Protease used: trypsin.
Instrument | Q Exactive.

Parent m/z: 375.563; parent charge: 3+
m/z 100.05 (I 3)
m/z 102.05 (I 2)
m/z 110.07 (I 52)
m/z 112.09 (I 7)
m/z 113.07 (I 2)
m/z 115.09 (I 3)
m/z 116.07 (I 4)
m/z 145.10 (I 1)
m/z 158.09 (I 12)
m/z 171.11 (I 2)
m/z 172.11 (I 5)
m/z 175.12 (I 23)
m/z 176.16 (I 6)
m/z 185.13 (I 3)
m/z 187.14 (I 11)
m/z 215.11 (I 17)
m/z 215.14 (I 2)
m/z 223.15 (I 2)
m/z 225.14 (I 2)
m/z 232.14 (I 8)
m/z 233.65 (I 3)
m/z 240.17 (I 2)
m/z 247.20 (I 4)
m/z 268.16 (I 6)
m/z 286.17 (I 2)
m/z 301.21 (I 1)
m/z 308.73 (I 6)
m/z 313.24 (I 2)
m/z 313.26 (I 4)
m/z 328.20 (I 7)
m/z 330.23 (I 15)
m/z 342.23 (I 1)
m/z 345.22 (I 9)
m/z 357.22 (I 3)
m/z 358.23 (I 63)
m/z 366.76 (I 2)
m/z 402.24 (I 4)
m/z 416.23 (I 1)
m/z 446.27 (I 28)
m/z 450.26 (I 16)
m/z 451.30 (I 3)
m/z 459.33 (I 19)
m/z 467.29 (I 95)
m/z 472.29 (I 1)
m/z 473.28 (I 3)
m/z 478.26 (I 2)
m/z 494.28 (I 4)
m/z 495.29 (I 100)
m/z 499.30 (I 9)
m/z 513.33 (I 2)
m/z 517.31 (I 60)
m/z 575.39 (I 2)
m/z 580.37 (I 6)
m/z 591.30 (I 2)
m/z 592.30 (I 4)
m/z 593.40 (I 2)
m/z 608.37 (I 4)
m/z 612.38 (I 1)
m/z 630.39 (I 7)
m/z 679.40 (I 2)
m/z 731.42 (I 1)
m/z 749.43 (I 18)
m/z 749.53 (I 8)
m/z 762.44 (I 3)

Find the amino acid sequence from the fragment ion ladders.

The precursor, m/z 375.563 with charge state 3+, has neutral mass 1123.667 Da.

y series, reading in from the C-terminus, initial value water plus a proton (19.018):
y1 175.12: +156.10 = R
y2 232.14: +57.02 = G
y3 345.22: +113.08 = L/I
y4 446.27: +101.05 = T
y5 517.31: +71.04 = A
y6 630.39: +113.08 = L/I
Final y -> MH+: 494.28 = perhaps H + Q, after taking off the terminal +229.16 (order unknown)

With a proton (1.007) as the starting point, the b ladder from the N-terminus reads:
b1 358.23: +357.22 = Q with the terminal +229.16
b2 495.29: +137.06 = H
b3 608.37: +113.08 = L/I
b4 679.40: +71.03 = A

Calculated mass 1123.666 Da; matched peptide [+229.1629]-QHIATIGR. The masses do not tell L from I, so that choice is not read from the ladders.

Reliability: 0.99
Interpreted peaks:
110.07 → Imm-H
112.09 → Imm-R-17
158.09 → y1-17
171.11 → int(IG)
175.12 → y1
185.13 → int(IA)
187.14 → int(TI-28)
215.11 → y2-17
215.14 → int(TI)
232.14 → y2
268.16 → int(IAT-18)
286.17 → int(IAT)
328.20 → y3-17
330.23 → a1
345.22 → y3
358.23 → b1
446.27 → y4
467.29 → a2
478.26 → b2-17
495.29 → b2
499.30 → y5-18
517.31 → y5
580.37 → a3
608.37 → b3
612.38 → y6-18
630.39 → y6
679.40 → b4
762.44 → b5-18